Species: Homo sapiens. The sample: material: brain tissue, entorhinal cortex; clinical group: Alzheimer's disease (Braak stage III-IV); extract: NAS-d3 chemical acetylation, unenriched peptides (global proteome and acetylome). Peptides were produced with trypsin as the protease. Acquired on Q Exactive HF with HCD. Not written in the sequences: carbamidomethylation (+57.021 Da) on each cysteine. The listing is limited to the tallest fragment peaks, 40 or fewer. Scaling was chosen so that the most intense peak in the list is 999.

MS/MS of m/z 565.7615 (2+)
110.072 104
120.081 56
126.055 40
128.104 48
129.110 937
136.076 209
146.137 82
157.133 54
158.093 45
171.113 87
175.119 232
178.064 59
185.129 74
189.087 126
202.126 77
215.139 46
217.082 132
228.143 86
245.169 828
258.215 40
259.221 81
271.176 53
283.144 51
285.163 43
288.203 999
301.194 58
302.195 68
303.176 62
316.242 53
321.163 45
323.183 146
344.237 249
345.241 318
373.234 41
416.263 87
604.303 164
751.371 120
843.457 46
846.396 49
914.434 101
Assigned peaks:
y1 175.119
y2 303.176
y5 604.303
y6 751.371
y7 914.434
b2 217.082
y1-NH3 158.093
a2 189.087
imm(F) 120.081
imm(Y) 136.076
Top candidate: SEYFTAEQR - 99%
Formula: C49H71N13O18; Bond coverage: 5 of 8; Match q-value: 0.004; Protein's organism: Homo sapiens; Measured neutral mass: 1129.508 Da; Cleavage: one end was not made by the enzyme; Order taken from the database: S1-E2, T5-E7